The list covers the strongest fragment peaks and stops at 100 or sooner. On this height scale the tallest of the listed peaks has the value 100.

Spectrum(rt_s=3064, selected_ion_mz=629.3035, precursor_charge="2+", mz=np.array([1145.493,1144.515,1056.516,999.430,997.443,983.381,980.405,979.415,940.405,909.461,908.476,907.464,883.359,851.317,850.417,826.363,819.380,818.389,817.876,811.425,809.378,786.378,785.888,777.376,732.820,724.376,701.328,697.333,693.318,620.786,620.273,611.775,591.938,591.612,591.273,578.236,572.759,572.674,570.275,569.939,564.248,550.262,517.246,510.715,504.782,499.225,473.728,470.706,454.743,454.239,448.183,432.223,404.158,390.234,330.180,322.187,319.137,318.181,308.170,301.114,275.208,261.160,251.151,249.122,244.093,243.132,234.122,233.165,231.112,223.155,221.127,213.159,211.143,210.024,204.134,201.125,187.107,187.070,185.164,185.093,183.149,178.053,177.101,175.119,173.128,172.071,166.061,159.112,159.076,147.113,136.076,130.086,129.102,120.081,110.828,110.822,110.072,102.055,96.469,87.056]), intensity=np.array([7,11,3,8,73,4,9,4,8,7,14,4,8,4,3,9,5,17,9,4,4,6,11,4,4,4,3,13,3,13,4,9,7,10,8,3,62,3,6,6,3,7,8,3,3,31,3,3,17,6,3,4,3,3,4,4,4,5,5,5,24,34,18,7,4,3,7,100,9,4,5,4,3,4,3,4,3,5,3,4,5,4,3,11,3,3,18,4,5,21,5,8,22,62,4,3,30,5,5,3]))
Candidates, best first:
* IFGDQFC[+57.0215]DKK (near certain, 99%)
Molecular formula: C56H84N14O17S
Matched intensity: 54%
Backbone bonds with an ion: 8 of 9
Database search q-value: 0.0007
Observed mass: 1256.592 Da
Order not fixed by the main ion series: D4-Q5
Peak annotations: a2 = 233.165, y8 = 997.443, F immonium = 120.081, y9++ = 572.759, b2 = 261.160, y8++ = 499.225, y2 = 275.208, y1-H2O = 129.102, y1 = 147.113, prec-NH3++ = 620.786, y5 = 697.333, y9 = 1144.515, y8-NH3 = 980.405, y7 = 940.405, y1-NH3 = 130.086, y4 = 550.262, b3 = 318.181, int. GDQ = 301.114, y8-H2O = 979.415, b8 = 983.381, int. DQ = 244.093, int. FGDQ = 448.183, y7++ = 470.706, y3 = 390.234, y9-NH3++ = 564.248, int. C[+57.0215]DK = 404.158

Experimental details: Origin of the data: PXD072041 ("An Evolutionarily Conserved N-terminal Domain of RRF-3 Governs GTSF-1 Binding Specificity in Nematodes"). The study's record names Caenorhabditis briggsae and Pristionchus pacificus. The study tests whether the nematode GTSF-1 binds the RNA-dependent RNA polymerase RRF-3, rather than PIWI, across nematode species, and maps the binding domain. Immunoprecipitation with mass spectrometry of GTSF-1 from gravid adult lysates of C. briggsae and P. pacificus was compared with rabbit IgG control pull-downs or gtsf-1 deletion animals, with 4 biological replicates. Sample conditions: material: whole animals (gravid adults); genotype: wild type; treatment: IgG control (rabbit IgG); time: adult; extract: immunoprecipitation. Proteins were digested with trypsin. The instrument was Q Exactive Plus, and the fragmentation method was HCD.